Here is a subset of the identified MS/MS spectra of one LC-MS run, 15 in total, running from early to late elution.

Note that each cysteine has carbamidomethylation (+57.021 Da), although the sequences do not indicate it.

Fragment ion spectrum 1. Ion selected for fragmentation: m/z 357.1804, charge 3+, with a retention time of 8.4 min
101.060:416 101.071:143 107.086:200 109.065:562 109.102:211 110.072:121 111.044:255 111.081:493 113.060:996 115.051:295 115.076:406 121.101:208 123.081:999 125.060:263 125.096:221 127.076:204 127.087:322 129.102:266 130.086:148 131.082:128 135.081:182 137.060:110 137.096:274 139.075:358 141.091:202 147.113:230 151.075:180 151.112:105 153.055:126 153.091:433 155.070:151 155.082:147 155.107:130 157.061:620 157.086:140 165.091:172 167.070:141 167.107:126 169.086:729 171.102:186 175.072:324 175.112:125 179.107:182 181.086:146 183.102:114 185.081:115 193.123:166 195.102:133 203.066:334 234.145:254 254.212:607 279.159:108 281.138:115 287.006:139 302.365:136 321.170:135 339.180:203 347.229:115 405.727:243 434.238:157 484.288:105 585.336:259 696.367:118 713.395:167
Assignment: SDGPQTHLSK
Certainty: 99%
Monoisotopic mass: 1068.5200 Da
Precursor error: -0.6 ppm
Peak annotations: y(1) at 147.113, y(2) at 234.145, y(3) at 347.229, y(4) at 484.288, y(5) at 585.336, y(6) at 713.395, y(7)(2+) at 405.727, y(8)(2+) at 434.238, b(2) at 203.066, y(1)-H2O at 129.102, y(1)-NH3 at 130.086, y(6)-NH3 at 696.367, a(2) at 175.072, imm Q at 101.071, imm H at 110.072

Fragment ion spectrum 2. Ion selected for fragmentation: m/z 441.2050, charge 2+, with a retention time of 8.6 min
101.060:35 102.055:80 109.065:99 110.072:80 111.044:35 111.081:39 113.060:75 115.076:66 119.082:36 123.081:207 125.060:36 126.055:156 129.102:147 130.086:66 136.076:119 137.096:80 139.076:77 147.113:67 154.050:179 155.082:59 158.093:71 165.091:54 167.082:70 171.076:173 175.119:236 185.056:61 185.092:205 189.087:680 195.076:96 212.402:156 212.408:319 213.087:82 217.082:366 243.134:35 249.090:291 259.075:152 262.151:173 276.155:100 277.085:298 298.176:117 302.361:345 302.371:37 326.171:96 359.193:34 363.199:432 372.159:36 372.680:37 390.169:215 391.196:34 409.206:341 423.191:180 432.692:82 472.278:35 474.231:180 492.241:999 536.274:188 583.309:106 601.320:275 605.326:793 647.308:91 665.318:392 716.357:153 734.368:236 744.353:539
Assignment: M(+15.99)EIETSR
Certainty: 99%
Monoisotopic mass: 880.3960 Da
Precursor error: -0.7 ppm
Peak annotations: y(1) at 175.119, y(2) at 262.151, y(3) at 363.199, y(4) at 492.241, y(5) at 605.326, y(6) at 734.368, b(2) at 277.085, b(3) at 390.169, y(1)-NH3 at 158.093, y(4)-H2O at 474.231, y(6)-H2O at 716.357, b(2)-CH4SO at 213.087, b(2)-H2O at 259.075, b(3)-CH4SO at 326.171, b(3)-H2O at 372.159, a(2) at 249.090, parent-CH4SO(2+) at 409.206, parent-NH3(2+) at 432.692, imm E at 102.055

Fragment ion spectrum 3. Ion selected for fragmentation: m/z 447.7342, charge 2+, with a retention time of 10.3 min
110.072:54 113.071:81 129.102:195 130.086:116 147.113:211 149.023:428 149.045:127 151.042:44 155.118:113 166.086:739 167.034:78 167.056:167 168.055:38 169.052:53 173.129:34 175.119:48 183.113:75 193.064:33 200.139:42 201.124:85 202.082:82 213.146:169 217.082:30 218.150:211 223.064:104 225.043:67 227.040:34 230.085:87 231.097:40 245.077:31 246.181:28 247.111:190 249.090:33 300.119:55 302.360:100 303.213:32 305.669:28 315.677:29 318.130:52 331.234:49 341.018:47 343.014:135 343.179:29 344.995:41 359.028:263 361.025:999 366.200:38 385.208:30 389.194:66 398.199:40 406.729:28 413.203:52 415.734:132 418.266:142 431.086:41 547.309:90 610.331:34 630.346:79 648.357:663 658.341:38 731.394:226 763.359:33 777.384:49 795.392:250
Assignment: VM(+15.99)TESIAK
Certainty: 99%
Monoisotopic mass: 893.4528 Da
Precursor error: +1.1 ppm
Peak annotations: y(1) at 147.113, y(2) at 218.150, y(3) at 331.234, y(4) at 418.266, y(5) at 547.309, y(6) at 648.357, y(7) at 795.392, y(7)(2+) at 398.199, b(2) at 247.111, y(1)-H2O at 129.102, y(1)-NH3 at 130.086, y(2)-H2O at 200.139, y(2)-NH3 at 201.124, y(6)-H2O at 630.346, y(6)-H2O(2+) at 315.677, y(7)-CH4SO at 731.394, y(7)-H2O at 777.384, y(7)-CH4SO(2+) at 366.200, y(7)-H2O(2+) at 389.194, b(2)-CH4SO at 183.113, b(4)-CH4SO at 413.203, parent-CH4SO(2+) at 415.734, int(TES-H2O) at 300.119, int(TES) at 318.130

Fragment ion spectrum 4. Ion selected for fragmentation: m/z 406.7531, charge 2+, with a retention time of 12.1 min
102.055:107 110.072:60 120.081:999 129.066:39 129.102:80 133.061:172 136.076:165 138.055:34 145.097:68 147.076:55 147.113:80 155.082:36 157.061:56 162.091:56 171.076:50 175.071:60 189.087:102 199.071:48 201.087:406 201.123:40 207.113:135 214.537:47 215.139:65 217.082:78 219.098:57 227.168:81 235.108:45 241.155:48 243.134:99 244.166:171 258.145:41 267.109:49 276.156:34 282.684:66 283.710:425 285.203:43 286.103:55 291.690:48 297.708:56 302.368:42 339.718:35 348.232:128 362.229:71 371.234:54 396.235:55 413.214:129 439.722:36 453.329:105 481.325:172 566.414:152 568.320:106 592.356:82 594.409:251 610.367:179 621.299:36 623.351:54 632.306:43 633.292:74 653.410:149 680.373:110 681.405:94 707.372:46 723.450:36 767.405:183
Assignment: RKPVLEA
Certainty: 90%
Monoisotopic mass: 811.4916 Da
Precursor error: +0.1 ppm
Peak annotations: y(2) at 219.098, b(2) at 285.203, b(4) at 481.325, b(5) at 594.409, b(5)(2+) at 297.708, b(6) at 723.450, b(6)(2+) at 362.229, y(2)-H2O at 201.087, a(4) at 453.329, a(5) at 566.414, imm E at 102.055

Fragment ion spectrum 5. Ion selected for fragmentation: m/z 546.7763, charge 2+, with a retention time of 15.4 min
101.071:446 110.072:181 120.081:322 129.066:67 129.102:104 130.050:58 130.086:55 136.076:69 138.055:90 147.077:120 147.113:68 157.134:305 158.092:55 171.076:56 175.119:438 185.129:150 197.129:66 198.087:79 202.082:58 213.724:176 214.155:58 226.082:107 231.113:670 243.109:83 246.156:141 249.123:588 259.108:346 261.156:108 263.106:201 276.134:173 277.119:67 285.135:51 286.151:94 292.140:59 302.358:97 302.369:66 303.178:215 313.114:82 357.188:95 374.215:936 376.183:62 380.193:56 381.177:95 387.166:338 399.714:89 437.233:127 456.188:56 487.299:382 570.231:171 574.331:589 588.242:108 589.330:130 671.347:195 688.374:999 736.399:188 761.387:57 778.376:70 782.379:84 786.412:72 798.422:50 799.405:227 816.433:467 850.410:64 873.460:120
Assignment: EFQNSIAQR
Certainty: 99%
Monoisotopic mass: 1091.5360 Da
Precursor error: +1.9 ppm
Peak annotations: y(1) at 175.119, y(2) at 303.178, y(3) at 374.215, y(4) at 487.299, y(5) at 574.331, y(6) at 688.374, y(7) at 816.433, b(2) at 277.119, y(1)-NH3 at 158.092, y(2)-NH3 at 286.151, y(3)-NH3 at 357.188, y(6)-NH3 at 671.347, y(7)-H2O at 798.422, y(7)-NH3 at 799.405, y(7)-H2O(2+) at 399.714, b(2)-H2O at 259.108, b(3)-H2O at 387.166, b(5)-H2O at 588.242, a(2) at 249.123, int(IA-CO) at 157.134, int(IA) at 185.129, int(NS) at 202.082, int(QN) at 243.109, int(FQ) at 276.134, imm Q at 101.071, imm F at 120.081

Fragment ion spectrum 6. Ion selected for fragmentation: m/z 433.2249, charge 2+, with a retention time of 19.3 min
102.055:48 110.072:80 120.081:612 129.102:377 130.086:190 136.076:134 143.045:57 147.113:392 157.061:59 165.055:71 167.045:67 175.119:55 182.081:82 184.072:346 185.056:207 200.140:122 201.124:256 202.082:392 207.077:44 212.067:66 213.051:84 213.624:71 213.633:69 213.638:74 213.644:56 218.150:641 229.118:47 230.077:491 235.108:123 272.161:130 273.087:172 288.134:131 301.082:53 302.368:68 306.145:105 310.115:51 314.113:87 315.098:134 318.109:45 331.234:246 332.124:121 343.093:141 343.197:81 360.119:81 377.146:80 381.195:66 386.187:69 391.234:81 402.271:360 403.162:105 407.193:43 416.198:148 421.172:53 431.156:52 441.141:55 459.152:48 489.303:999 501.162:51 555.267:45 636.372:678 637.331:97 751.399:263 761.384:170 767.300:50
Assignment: NDFSAIAK
Certainty: 99%
Monoisotopic mass: 864.4341 Da
Precursor error: +1.3 ppm
Peak annotations: y(1) at 147.113, y(2) at 218.150, y(3) at 331.234, y(4) at 402.271, y(5) at 489.303, y(6) at 636.372, y(7) at 751.399, b(2) at 230.077, b(3) at 377.146, y(1)-H2O at 129.102, y(1)-NH3 at 130.086, y(2)-H2O at 200.140, y(2)-NH3 at 201.124, b(2)-H2O at 212.067, b(2)-NH3 at 213.051, b(3)-NH3 at 360.119, a(2) at 202.082, int(FS) at 235.108, int(SAI) at 272.161, int(FSA-H2O) at 288.134, int(FSA) at 306.145, int(SAIA) at 343.197, int(DFSA) at 421.172, imm F at 120.081

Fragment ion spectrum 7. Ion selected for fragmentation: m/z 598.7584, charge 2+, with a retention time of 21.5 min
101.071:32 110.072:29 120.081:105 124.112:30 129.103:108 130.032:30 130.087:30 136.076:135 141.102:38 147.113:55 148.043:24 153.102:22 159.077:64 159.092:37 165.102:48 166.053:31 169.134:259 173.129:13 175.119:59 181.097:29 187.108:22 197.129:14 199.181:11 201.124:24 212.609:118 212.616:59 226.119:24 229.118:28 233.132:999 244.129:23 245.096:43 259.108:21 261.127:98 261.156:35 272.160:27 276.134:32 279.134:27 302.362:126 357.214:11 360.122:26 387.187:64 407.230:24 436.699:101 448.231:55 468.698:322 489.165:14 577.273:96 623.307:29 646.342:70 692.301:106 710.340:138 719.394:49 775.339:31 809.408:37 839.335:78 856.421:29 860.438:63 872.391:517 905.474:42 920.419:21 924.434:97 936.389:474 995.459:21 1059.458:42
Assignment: M(+15.99)LPM(+15.99)DESWR
Certainty: 99%
Monoisotopic mass: 1195.5002 Da
Precursor error: +1.7 ppm
Peak annotations: y(1) at 175.119, y(3) at 448.231, y(4) at 577.273, y(5) at 692.301, y(6) at 839.335, y(7) at 936.389, y(7)(2+) at 468.698, b(2) at 261.127, y(6)-CH4SO at 775.339, y(7)-CH4SO at 872.391, y(7)-CH4SO(2+) at 436.699, b(2)-CH4SO at 197.129, a(2) at 233.132, int(PM(+15.99)) at 245.096, int(PM(+15.99)D) at 360.122, int(PM(+15.99)DE) at 489.165, imm W at 159.092

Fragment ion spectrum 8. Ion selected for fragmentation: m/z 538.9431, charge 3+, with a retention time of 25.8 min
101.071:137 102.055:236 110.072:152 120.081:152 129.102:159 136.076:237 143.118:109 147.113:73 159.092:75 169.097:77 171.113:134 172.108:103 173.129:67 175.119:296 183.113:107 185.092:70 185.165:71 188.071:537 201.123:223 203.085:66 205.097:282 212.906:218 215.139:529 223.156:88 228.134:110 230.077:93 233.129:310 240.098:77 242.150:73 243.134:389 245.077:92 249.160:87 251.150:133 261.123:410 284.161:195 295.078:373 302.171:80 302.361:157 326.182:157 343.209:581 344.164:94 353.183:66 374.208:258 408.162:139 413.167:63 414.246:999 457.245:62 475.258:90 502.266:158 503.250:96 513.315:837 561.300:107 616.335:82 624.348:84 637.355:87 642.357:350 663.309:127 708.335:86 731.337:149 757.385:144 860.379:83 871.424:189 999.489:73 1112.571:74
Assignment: IEPYLQNDEVAPAR
Certainty: 99%
Monoisotopic mass: 1613.8049 Da
Precursor error: +1.6 ppm
Peak annotations: y(1) at 175.119, y(3) at 343.209, y(3)(2+) at 172.108, y(4) at 414.246, y(5) at 513.315, y(6) at 642.357, y(7) at 757.385, y(8) at 871.424, y(9) at 999.489, y(10) at 1112.571, b(2) at 243.134, b(4) at 503.250, b(5) at 616.335, y(3)-NH3 at 326.182, y(6)-H2O at 624.348, a(2) at 215.139, a(4) at 475.258, int(VA-CO) at 143.118, int(AP) at 169.097, int(VA) at 171.113, int(ND) at 230.077, int(PY-CO) at 233.129, int(LQ) at 242.150, int(DE) at 245.077, int(PY) at 261.123, int(PYL) at 374.208, int(PYLQ) at 502.266, int(PYLQND) at 731.337, imm Q at 101.071, imm E at 102.055, imm Y at 136.076

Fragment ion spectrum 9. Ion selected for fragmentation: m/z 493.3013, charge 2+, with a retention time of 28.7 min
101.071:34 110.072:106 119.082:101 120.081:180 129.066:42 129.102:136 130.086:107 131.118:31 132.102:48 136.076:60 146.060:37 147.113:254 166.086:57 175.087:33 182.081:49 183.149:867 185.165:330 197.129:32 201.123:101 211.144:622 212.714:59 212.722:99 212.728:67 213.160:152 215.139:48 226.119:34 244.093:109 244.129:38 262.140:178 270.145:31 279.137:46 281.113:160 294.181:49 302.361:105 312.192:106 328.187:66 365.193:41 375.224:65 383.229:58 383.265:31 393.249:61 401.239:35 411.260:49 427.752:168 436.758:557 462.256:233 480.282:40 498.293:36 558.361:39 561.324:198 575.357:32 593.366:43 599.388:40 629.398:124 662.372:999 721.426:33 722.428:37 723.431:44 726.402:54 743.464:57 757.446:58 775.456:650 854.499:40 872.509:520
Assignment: IPLTVSIDK
Certainty: 99%
Monoisotopic mass: 984.5855 Da
Precursor error: +2.5 ppm
Peak annotations: y(1) at 147.113, y(2) at 262.140, y(3) at 375.224, y(4) at 462.256, y(5) at 561.324, y(6) at 662.372, y(7) at 775.456, y(8) at 872.509, y(8)(2+) at 436.758, b(2) at 211.144, y(1)-H2O at 129.102, y(1)-NH3 at 130.086, y(2)-H2O at 244.129, y(7)-H2O at 757.446, y(8)-H2O at 854.499, y(8)-H2O(2+) at 427.752, b(6)-H2O at 593.366, a(2) at 183.149, int(LT-H2O) at 197.129, int(TV) at 201.123, int(LT) at 215.139, int(PLT-H2O) at 294.181, int(PLT) at 312.192, int(LTVS) at 401.239, int(PLTV) at 411.260, int(PLTVS) at 498.293

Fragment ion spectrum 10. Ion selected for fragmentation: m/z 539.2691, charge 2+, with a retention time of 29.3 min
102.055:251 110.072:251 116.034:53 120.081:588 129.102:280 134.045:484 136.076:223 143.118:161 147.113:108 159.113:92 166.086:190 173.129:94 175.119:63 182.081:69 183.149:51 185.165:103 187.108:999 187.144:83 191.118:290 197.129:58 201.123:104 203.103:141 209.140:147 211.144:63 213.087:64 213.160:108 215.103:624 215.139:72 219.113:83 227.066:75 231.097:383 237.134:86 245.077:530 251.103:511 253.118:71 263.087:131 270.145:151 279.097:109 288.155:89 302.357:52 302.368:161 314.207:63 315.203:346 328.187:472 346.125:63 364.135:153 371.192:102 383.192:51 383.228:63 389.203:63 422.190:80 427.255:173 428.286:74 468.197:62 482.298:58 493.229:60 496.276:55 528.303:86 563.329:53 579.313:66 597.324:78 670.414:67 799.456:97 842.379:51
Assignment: DVLVTSVTED
Certainty: 99%
Monoisotopic mass: 1076.5237 Da
Precursor error: -0.1 ppm
Peak annotations: y(1) at 134.045, y(2) at 263.087, y(3) at 364.135, b(2) at 215.103, b(3) at 328.187, b(4) at 427.255, b(5) at 528.303, y(1)-H2O at 116.034, y(2)-H2O at 245.077, y(3)-H2O at 346.125, b(6)-H2O at 597.324, a(2) at 187.108, int(VTS-H2O) at 270.145, int(VTS) at 288.155, int(LVT) at 314.207, int(TSVT) at 389.203, imm E at 102.055
Probable co-eluting peptide: DYEIEIPAK, charge 2, m/z 539.27; its peaks: y(1) at 147.113, b(2) at 279.097, y(3) at 315.203, y(4) at 428.286, y(6) at 670.414, y(7) at 799.456

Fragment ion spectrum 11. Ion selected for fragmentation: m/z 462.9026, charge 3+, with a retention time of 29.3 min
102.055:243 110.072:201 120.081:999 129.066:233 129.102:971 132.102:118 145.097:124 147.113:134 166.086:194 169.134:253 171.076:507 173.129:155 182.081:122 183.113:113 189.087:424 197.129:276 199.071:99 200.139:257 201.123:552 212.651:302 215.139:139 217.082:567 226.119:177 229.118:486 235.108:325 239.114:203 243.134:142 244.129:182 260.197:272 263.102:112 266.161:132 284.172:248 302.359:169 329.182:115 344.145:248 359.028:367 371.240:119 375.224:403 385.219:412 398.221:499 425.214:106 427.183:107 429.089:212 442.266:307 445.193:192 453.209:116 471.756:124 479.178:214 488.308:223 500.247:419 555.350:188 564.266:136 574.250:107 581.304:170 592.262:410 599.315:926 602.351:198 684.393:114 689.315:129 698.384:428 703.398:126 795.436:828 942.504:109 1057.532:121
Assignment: TDIDFPVVDTHK
Certainty: 99%
Monoisotopic mass: 1385.6827 Da
Precursor error: +2.4 ppm
Peak annotations: y(1) at 147.113, y(2) at 284.172, y(3) at 385.219, y(4) at 500.247, y(5) at 599.315, y(6) at 698.384, y(7) at 795.436, y(7)(2+) at 398.221, y(8) at 942.504, y(8)(2+) at 471.756, y(9) at 1057.532, b(2) at 217.082, b(4) at 445.193, b(5) at 592.262, b(6) at 689.315, y(1)-H2O at 129.102, y(2)-H2O at 266.161, y(5)-H2O at 581.304, b(2)-H2O at 199.071, b(4)-H2O at 427.183, b(5)-H2O at 574.250, a(2) at 189.087, a(5) at 564.266, int(PV-CO) at 169.134, int(PV) at 197.129, int(DI-CO) at 201.123, int(DI) at 229.118, int(DF-CO) at 235.108, int(TH) at 239.114, int(DF) at 263.102, int(DID) at 344.145, int(VDTH) at 453.209, imm H at 110.072, imm F at 120.081

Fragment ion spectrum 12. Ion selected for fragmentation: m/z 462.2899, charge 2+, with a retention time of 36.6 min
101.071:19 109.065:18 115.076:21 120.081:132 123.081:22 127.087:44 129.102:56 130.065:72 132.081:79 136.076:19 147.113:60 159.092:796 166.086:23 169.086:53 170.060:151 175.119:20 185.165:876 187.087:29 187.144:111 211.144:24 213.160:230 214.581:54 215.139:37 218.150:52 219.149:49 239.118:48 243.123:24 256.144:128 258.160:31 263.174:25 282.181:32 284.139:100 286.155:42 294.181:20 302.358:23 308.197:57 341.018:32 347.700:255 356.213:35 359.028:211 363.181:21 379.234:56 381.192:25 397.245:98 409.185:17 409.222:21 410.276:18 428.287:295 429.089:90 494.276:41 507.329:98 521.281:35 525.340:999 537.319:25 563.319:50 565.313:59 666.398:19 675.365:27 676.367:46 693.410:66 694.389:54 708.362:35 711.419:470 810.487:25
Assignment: LVWPPLAK
Certainty: 99%
Monoisotopic mass: 922.5640 Da
Precursor error: +1.3 ppm
Peak annotations: y(1) at 147.113, y(2) at 218.150, y(4) at 428.287, y(5) at 525.340, y(5)(2+) at 263.174, y(6) at 711.419, y(6)(2+) at 356.213, y(7) at 810.487, b(2) at 213.160, y(1)-H2O at 129.102, y(4)-H2O at 410.276, y(6)-NH3 at 694.389, y(6)-NH3(2+) at 347.700, a(2) at 185.165, int(PL) at 211.144, int(WP-CO) at 256.144, int(VW-CO) at 258.160, int(PLA) at 282.181, int(WP) at 284.139, int(VW) at 286.155, int(PPL) at 308.197, int(PPLA) at 379.234, int(WPP) at 381.192, int(WPPL) at 494.276, imm W at 159.092

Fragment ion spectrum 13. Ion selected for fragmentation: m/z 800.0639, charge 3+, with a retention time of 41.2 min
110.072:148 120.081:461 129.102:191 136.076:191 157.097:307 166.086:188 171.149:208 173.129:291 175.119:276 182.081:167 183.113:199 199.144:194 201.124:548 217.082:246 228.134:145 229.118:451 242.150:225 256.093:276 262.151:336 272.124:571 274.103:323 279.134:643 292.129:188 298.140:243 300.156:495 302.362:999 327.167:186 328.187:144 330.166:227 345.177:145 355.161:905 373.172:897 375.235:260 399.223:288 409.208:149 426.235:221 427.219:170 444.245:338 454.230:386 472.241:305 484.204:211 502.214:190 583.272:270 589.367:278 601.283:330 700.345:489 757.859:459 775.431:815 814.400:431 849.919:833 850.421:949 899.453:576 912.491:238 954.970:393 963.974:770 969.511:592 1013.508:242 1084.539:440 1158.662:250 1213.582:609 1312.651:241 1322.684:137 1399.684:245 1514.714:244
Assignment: VGDTVEVALDSVEDGHGETLLSR
Certainty: 99%
Monoisotopic mass: 2397.1660 Da
Precursor error: +1.6 ppm
Peak annotations: y(1) at 175.119, y(2) at 262.151, y(3) at 375.235, y(5) at 589.367, y(7) at 775.431, y(8) at 912.491, y(9) at 969.511, y(10) at 1084.539, y(11) at 1213.582, y(12) at 1312.651, y(13) at 1399.684, y(14) at 1514.714, y(14)(2+) at 757.859, y(15)(2+) at 814.400, y(16)(2+) at 849.919, y(17)(2+) at 899.453, y(18)(2+) at 963.974, y(19)(2+) at 1013.508, b(2) at 157.097, b(3) at 272.124, b(4) at 373.172, b(5) at 472.241, b(6) at 601.283, b(7) at 700.345, y(18)-H2O(2+) at 954.970, b(4)-H2O at 355.161, b(5)-H2O at 454.230, b(6)-H2O at 583.272, a(2) at 129.102, a(4) at 345.177, a(5) at 444.245, int(TV-CO) at 173.129, int(TV-H2O) at 183.113, int(TV) at 201.124, int(DT) at 217.082, int(VE) at 229.118, int(GDT-H2O) at 256.093, int(GDT) at 274.103, int(EVA) at 300.156, int(VEV) at 328.187, int(TVE) at 330.166, int(VEVA) at 399.223, imm H at 110.072, y(16)(2+) M+1 at 850.421

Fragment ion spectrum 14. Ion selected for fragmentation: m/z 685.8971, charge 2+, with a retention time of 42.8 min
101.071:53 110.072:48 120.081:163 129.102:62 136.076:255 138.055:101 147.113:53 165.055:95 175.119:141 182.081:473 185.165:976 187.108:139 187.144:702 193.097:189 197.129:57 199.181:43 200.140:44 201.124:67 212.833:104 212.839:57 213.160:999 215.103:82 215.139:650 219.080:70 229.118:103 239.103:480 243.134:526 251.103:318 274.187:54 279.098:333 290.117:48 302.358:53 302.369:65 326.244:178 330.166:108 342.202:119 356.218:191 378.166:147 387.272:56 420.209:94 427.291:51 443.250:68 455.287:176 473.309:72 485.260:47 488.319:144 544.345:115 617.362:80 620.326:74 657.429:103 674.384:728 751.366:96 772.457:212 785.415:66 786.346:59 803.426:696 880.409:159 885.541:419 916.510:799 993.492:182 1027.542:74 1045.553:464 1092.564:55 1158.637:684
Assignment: LVLELEGETIVR
Certainty: 99%
Monoisotopic mass: 1369.7817 Da
Precursor error: -1.5 ppm
Peak annotations: y(1) at 175.119, y(2) at 274.187, y(3) at 387.272, y(4) at 488.319, y(5) at 617.362, y(6) at 674.384, y(7) at 803.426, y(8) at 916.510, y(9) at 1045.553, y(10) at 1158.637, b(2) at 213.160, b(3) at 326.244, b(4) at 455.287, y(7)-H2O at 785.415, y(9)-H2O at 1027.542, a(2) at 185.165, a(4) at 427.291, int(TI-CO) at 187.144, int(TI-H2O) at 197.129, int(TI) at 215.139, int(LE) at 243.134, int(VLE) at 342.202, int(LEL) at 356.218, int(ETIV) at 443.250, int(LELE) at 485.260

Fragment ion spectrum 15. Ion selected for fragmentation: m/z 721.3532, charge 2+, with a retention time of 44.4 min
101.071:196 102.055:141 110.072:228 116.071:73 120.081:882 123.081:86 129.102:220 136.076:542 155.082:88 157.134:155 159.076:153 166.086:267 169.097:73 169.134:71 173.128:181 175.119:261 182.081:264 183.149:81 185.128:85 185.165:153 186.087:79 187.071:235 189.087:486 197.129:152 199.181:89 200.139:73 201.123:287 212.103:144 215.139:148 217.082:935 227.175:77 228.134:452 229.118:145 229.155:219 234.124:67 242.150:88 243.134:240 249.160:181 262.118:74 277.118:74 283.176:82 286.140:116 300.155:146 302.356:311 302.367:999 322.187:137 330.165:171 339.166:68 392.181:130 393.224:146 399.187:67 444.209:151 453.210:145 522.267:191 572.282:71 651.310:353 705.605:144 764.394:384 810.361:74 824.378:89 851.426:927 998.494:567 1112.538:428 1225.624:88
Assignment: SELNFSIEEAFR
Certainty: 99%
Monoisotopic mass: 1440.6885 Da
Precursor error: +2.3 ppm
Peak annotations: y(1) at 175.119, y(2) at 322.187, y(3) at 393.224, y(4) at 522.267, y(5) at 651.310, y(6) at 764.394, y(7) at 851.426, y(8) at 998.494, y(9) at 1112.538, y(10) at 1225.624, b(2) at 217.082, b(3) at 330.165, b(4) at 444.209, a(2) at 189.087, int(SI-CO) at 173.128, int(LN-CO) at 200.139, int(SI) at 201.123, int(EL-CO) at 215.139, int(LN) at 228.134, int(NF-CO) at 234.124, int(EL) at 243.134, int(NF) at 262.118, imm E at 102.055, imm F at 120.081

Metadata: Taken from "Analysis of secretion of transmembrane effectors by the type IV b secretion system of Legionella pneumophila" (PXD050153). Sample species: Legionella pneumophila. The study asks how transmembrane-domain effectors of Legionella pneumophila are secreted by the type IVb (Dot/Icm) secretion system. Bacterial crude membranes were separated on a sucrose density gradient into 12 fractions, and fractions were analysed by in-gel digestion and LC-MS/MS to profile effector localisation. Some inner membrane samples were urea-extracted before analysis. Digestion was done with trypsin. The spectra come from Q Exactive, and fragmentation was by HCD.